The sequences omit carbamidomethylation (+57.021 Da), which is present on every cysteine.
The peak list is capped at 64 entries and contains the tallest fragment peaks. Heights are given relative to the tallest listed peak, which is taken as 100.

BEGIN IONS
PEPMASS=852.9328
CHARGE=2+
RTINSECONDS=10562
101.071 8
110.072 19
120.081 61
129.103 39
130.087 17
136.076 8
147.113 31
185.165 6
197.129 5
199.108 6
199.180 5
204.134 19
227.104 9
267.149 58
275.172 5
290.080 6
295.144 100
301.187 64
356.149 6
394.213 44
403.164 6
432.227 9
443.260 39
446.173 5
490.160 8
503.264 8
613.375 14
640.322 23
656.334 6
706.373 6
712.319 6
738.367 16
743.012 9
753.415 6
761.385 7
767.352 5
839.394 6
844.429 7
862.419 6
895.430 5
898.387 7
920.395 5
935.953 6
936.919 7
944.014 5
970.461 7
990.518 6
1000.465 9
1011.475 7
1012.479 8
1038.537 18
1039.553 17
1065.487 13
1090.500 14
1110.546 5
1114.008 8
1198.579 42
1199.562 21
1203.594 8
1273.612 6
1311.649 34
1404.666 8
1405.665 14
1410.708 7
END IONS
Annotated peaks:
* 147.113 = y1 +K
* 204.134 = y2 +G
* 301.187 = y3 +P
* 432.227 = y4 +M
* 503.264 = y5 +A
* 640.322 = y6 +H
* 753.415 = y7 +I
* 1038.537 = y10 +GDL
* 1198.579 = y11 +C
* 1311.649 = y12 +L
* 656.334 = y12²⁺
* 1410.708 = y13 +V
* 295.144 = b2 +FF
* 394.213 = b3 +V
* 1404.666 = b12
* 129.103 = y1-H2O
* 130.087 = y1-NH3
* 267.149 = a2
* 844.429 = precursor-NH3²⁺
* 446.173 = internal-LCGD
* 110.072 = H immonium
* 120.081 = F immonium
Likeliest peptide: FFVLCGDLIHAMPGK
Reliability: very high, 99%
Molecular formula: C79H121N19O19S2
Precursor error: -1.0 ppm
Share of listed intensity explained: 63%
From protein: Serine/threonine-protein phosphatase CPPED1 (CPPED1, Q9BRF8)
Taxon: Homo sapiens

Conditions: The sample derives from Homo sapiens. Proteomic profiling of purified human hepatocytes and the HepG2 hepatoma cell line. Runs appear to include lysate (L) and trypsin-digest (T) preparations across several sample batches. The sample: method: Q Exactive, LC-MS/MS. The enzyme used for digestion was trypsin. The spectra were recorded with HCD fragmentation.